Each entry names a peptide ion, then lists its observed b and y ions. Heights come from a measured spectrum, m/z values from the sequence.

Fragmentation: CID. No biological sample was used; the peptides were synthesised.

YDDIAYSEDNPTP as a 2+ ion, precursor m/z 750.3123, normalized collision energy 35
1384.5540 [30] [b12], 1283.5062 [1] [b11], 1221.5270 [1] [y11], 1186.4535 [6] [b10], 1106.5000 [1] [y10],
1072.4105 [4] [b9], 993.4160 [17] [y9], 957.3836 [5] [b8], 922.3788 [18] [y8], 828.3410 [18] [b7],
759.3156 [26] [y7], 741.3090 [100] [b6], 672.2835 [17] [y6], 578.2457 [16] [b5], 543.2409 [3] [y5],
507.2086 [8] [b4], 428.2140 [4] [y4], 394.1245 [5] [b3], 314.1711 [4] [y3], 279.0975 [1] [b2],
217.1183 [1] [y2]

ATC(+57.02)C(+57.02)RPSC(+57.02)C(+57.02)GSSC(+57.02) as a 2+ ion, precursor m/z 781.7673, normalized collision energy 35
1390.4425 [4] [y11], 1384.4861 [29] [b12], 1297.4541 [44] [b11], 1230.4119 [11] [y10], 1210.4220 [22] [b10],
1153.4005 [24] [b9], 1070.3812 [19] [y9], 993.3699 [31] [b8], 914.2801 [71] [y8], 833.3393 [22] [b7],
817.2274 [4] [y7], 746.3073 [15] [b6], 746.2487 [15] [y12 2+], 730.1953 [20] [y6], 695.7249 [53] [y11 2+],
692.7467 [58] [b12 2+], 649.2545 [100] [b5], 649.2307 [100] [b11 2+], 615.7096 [3] [y10 2+], 577.2039 [3] [b9 2+],
570.1647 [19] [y5], 497.1886 [1] [b8 2+], 493.1534 [2] [b4], 410.1340 [4] [y4], 353.1125 [3] [y3],
266.0805 [14] [y2]

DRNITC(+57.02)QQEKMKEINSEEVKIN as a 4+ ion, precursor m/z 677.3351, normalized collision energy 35
1532.7308 [1] [b12], 1433.7305 [1] [y12], 1404.6359 [1] [b11], 1302.6899 [1] [y11], 1287.6361 [1] [b21 2+],
1273.5953 [3] [b10], 1231.0941 [1] [b20 2+], 1174.5950 [2] [y10], 1167.0466 [50] [b19 2+], 1161.0774 [1] [y19 2+],
1145.5004 [18] [b9], 1117.5125 [18] [b18 2+], 1104.5354 [2] [y18 2+], 1052.9911 [6] [b17 2+], 1045.5524 [5] [y9],
1016.4578 [10] [b8], 988.4698 [10] [b16 2+], 944.9539 [19] [b15 2+], 932.4683 [25] [y8], 909.9669 [14] [y15 2+],
888.3992 [80] [b7], 887.9324 [80] [b14 2+], 864.4354 [7] [y21 3+], 858.7599 [82] [b21 3+], 845.9376 [9] [y14 2+],
831.3903 [56] [b13 2+], 821.0652 [97] [b20 3+], 818.4254 [51] [y7], 812.4017 [10] [y20 3+], 781.4163 [20] [y13 2+],
778.3669 [55] [b19 3+], 774.3874 [4] [y19 3+], 766.8690 [43] [b12 2+], 760.3406 [55] [b6], 745.3441 [28] [b18 3+],
736.6927 [31] [y18 3+], 731.3934 [31] [y6], 717.3689 [21] [y12 2+], 703.0101 [37] [y17 3+], 702.8215 [37] [b11 2+],
702.3298 [7] [b17 3+], 659.3157 [36] [b16 3+], 637.3013 [39] [b10 2+], 630.3050 [30] [b15 3+], 602.3508 [54] [y5],
600.3100 [100] [b5], 592.2906 [21] [b14 3+], 573.2538 [19] [b9 2+], 564.2942 [9] [y14 3+], 554.5960 [18] [b13 3+],
523.2798 [5] [y9 2+], 511.5818 [4] [b12 3+], 508.7325 [14] [b8 2+], 499.2623 [34] [b4], 478.5817 [9] [y12 3+],
473.3082 [28] [y4], 444.7032 [14] [b7 2+], 425.2033 [3] [b10 3+], 409.7163 [3] [y7 2+], 386.1783 [10] [b3],
374.2398 [13] [y3], 366.2003 [3] [y6 2+], 300.6586 [5] [b5 2+], 272.1353 [12] [b2], 250.1348 [1] [b4 2+],
246.1448 [10] [y2], 237.1577 [1] [y4 2+]